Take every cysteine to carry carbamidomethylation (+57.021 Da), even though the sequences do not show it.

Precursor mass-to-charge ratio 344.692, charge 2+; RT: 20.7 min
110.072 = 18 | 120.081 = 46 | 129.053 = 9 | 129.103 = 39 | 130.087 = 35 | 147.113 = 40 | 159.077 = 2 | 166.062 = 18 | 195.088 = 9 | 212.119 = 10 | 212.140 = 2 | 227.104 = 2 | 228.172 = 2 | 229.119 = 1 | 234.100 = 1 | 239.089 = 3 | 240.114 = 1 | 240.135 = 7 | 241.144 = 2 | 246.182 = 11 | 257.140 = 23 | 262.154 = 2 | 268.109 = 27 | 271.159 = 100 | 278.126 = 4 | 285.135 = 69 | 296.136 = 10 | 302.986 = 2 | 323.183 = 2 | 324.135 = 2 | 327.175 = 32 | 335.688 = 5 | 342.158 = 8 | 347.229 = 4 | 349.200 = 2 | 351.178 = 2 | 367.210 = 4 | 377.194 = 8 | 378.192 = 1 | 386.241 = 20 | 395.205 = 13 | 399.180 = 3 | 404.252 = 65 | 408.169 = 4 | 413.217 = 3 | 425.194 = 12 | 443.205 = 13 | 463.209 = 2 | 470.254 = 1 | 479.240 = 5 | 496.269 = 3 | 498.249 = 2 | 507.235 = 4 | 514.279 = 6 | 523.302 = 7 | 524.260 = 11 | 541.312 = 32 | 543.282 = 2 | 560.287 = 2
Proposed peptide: FHGTVK (prob. 99%)
Modifications: none; Cleavages seen: 5 of 5; Source protein: Glyceraldehyde-3-phosphate dehydrogenase (GAPDH, P04406); Position in protein: 56-61; Precursor neutral mass: 687.369 Da; Residues the ladder does not order: none
Annotation:
m/z 110.072: immonium H
m/z 120.081: immonium F
m/z 129.103: y_1-H2O
m/z 130.087: y_1-NH3
m/z 147.113: y_1
m/z 159.077: int(GT)
m/z 195.088: int(HG)
m/z 228.172: y_2-H2O
m/z 246.182: y_2
m/z 257.140: a_2
m/z 262.154: y_5-H2O++
m/z 271.159: y_5++
m/z 278.126: int(HGT-H2O)
m/z 285.135: b_2
m/z 296.136: int(HGT)
m/z 335.688: precursor-H2O++
m/z 342.158: b_3
m/z 347.229: y_3
m/z 386.241: y_4-H2O
m/z 395.205: int(HGTV)
m/z 404.252: y_4
m/z 425.194: b_4-H2O
m/z 443.205: b_4
m/z 523.302: y_5-H2O
m/z 524.260: b_5-H2O
m/z 541.312: y_5

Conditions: The origin of the sample is Homo sapiens. The enzyme used for digestion was trypsin. Ions fragmented via HCD.